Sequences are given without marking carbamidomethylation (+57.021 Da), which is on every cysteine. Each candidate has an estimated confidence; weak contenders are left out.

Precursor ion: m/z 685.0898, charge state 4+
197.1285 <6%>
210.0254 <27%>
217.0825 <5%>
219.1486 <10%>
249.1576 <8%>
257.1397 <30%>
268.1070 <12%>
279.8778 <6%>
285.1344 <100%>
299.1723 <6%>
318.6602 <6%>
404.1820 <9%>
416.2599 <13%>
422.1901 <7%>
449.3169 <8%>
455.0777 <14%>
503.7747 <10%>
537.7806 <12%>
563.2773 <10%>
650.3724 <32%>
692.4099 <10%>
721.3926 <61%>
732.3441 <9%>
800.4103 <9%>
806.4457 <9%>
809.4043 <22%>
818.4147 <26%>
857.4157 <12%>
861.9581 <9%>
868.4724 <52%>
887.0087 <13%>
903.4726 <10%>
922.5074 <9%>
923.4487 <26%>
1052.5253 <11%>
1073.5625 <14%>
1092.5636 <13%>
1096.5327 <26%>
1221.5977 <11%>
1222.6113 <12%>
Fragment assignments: y6 = 650.3724, y7 +A = 721.3926, y8 +F = 868.4724, y10 +SH = 1092.5636, y11 +E = 1221.5977, y15^2 = 857.4157, y21^3 = 818.4147, b2 +FH = 285.1344, b3 +H = 422.1901, y10-H2O^2 = 537.7806, b3-H2O = 404.1820, a2 = 257.1397, PV internal = 197.1285, DT internal = 217.0825, y11 isotope = 1222.6113
Best match: FHHFKPVMDTYIESHFAGALAYR 90%
Modifications: none
Formula: C129H181N33O32S
Mass error: +1.1 ppm
Protein match: Dedicator of cytokinesis protein 4 (DOCK4, Q8N1I0)
Position in protein: 654-676
Protein's organism: Homo sapiens
Order not fixed by the main ion series: F1-H2, F4-M8, D9-I12, S14-H15, G18-R23

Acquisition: Organism: Homo sapiens. Affinity purification–mass spectrometry of EGFR was used to profile the phosphorylation, ubiquitination and interactome of wild-type and endocytosis-defective EGFR variants. Cells expressing each variant were left untreated or stimulated with EGF (at 37 °C or 4 °C) or the stress agent anisomycin, in triplicate, with parental cells as an immunoprecipitation background control. Sample conditions: material: cells; genotype: EGFR S1039A; extract: EGFR immunoprecipitate; method: AP-MS, Q Exactive. Digested with trypsin. Fragmentation type: HCD.